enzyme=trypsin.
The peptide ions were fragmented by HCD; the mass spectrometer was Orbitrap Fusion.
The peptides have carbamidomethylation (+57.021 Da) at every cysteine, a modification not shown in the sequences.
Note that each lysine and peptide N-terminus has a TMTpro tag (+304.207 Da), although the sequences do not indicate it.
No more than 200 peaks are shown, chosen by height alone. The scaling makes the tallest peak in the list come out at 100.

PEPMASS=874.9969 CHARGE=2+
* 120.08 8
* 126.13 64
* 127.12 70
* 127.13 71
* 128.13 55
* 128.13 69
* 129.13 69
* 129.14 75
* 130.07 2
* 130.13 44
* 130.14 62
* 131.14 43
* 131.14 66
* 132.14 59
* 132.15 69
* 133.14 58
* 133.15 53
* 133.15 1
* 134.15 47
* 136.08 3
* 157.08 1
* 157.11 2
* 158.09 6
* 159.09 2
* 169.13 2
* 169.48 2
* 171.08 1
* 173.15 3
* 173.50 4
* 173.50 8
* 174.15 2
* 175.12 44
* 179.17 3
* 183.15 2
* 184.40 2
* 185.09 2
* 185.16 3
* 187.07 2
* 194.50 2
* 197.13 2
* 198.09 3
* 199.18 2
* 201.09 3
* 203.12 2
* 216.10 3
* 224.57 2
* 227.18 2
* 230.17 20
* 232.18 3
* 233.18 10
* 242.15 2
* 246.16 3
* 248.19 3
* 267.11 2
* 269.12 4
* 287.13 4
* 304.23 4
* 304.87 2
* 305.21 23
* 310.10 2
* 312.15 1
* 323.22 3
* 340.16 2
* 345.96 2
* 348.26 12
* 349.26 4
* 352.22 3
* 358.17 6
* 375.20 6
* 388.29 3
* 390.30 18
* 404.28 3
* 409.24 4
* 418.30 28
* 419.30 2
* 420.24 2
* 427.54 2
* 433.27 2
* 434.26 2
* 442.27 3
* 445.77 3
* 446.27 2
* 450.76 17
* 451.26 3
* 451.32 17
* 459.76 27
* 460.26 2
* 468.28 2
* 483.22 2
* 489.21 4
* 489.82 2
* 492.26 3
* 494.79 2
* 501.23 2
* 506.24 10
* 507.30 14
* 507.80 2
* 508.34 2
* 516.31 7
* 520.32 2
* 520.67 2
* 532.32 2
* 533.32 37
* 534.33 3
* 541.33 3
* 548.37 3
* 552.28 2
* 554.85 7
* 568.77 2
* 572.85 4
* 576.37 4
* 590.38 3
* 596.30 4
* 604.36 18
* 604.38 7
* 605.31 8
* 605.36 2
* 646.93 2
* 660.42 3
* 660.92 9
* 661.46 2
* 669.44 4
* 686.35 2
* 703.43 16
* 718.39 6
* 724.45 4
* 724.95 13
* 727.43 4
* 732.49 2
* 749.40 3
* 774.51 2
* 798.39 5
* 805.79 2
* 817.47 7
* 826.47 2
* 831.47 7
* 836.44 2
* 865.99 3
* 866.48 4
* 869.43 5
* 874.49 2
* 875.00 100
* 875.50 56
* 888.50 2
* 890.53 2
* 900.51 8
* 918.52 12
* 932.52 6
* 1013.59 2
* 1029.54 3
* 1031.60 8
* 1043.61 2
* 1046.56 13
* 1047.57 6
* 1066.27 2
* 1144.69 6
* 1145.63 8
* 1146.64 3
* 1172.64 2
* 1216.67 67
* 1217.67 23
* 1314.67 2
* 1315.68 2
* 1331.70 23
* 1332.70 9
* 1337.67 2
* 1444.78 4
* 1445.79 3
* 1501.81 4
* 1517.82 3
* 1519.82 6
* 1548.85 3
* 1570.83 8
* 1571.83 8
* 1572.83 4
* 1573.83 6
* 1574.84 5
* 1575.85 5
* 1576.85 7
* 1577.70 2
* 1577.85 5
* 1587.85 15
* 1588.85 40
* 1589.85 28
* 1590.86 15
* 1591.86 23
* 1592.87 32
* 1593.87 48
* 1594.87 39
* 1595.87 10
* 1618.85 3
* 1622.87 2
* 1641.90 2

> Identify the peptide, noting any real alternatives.
LDAVNTLLVMAER - very strong, 99%

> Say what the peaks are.
175.12 y1; 375.20 y3; 506.24 y4; 605.31 y5; 718.39 y6; 831.47 y7; 932.52 y8; 1046.56 y9; 1145.63 y10; 1216.67 y11; 1331.70 y12; 418.30 b1; 533.32 b2; 604.36 b3; 703.43 b4; 817.47 b5; 918.52 b6; 1031.60 b7; 1144.69 b8; 157.11 y1-H2O; 158.09 y1-NH3; 287.13 y2-NH3; 358.17 y3-NH3; 489.21 y4-NH3; 1029.54 y9-NH3; 1314.67 y12-NH3; 900.51 b6-H2O; 1013.59 b7-H2O; 390.30 a1; 576.37 a3; 890.53 a6; 865.99 precursor-H2O(2+); 866.48 precursor-NH3(2+); 875.00 precursor(2+); 187.07 int DA; 198.09 int NT-H2O; 199.18 int LL-CO; 201.09 int AE; 216.10 int NT; 227.18 int LL; 442.27 int NTLL; 305.21 whole tag; 126.13 reporter; 127.12 reporter; 127.13 reporter; 128.13 reporter; 128.13 reporter; 129.13 reporter; 129.14 reporter; 130.13 reporter; 130.14 reporter; 131.14 reporter; 131.14 reporter; 132.14 reporter; 132.15 reporter; 133.14 reporter; 133.15 reporter; 133.15 reporter; 134.15 reporter; 419.30 b1 13C; 534.33 b2 13C; 605.36 b3 13C; 875.50 precursor(2+) 13C; 1047.57 y9 13C; 1146.64 y10 13C; 1217.67 y11 13C; 1315.68 y12-NH3 13C; 1332.70 y12 13C

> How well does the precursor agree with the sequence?
Calculated m/z 874.9986 implies an error of -2.0 ppm.

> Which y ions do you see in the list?
y1, y3, y4, y5, y6, y7, y8, y9, y10, y11 and y12.

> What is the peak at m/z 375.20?
m/z 375.20 corresponds to y3, i.e. the last 3 residues (AER), charge 1+.